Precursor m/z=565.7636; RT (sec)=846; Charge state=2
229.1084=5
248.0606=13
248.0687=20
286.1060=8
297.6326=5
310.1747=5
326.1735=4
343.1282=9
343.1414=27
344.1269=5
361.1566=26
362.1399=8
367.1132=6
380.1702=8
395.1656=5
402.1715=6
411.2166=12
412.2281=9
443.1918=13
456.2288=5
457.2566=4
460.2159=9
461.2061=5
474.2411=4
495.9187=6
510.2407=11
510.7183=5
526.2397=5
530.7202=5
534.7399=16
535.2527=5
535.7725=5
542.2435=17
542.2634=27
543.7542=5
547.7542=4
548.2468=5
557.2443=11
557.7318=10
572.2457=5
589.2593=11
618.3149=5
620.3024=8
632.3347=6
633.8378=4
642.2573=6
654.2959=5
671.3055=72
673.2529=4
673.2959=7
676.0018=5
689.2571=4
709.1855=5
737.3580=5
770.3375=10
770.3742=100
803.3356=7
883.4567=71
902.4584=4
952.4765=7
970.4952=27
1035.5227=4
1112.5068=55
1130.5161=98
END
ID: C(+57.02)SIVEMTYK
Estimated confidence: 99%
Molecular formula: C48H79N11O16S2 | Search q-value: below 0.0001
Identified fragments:
mz,ion
770.3742,y6
1130.5161,prec
671.3055,y5
883.4567,y7
343.1414,b3-H2O
970.4952,y8
542.2634,y4
361.1566,b3
248.0687,b2
411.2166,y3
557.2443,prec-NH3^2
589.2593,b5
460.2159,b4
362.1399,int EMT
952.4765,y8-H2O
803.3356,b7-H2O
461.2061,int VEMT
310.1747,y2
344.1269,int EMT-H2O

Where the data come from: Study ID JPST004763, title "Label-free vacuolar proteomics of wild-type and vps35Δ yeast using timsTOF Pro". The biological source of the sample is Saccharomyces cerevisiae. Vacuoles were isolated from wild-type and vps35 deletion Saccharomyces cerevisiae grown to stationary phase and analysed by label-free proteomics. The aim was to identify retromer cargoes that accumulate in vacuoles when the retromer subunit Vps35 is missing. The protease used was trypsin. The mass spectrometer was timsTOF Pro.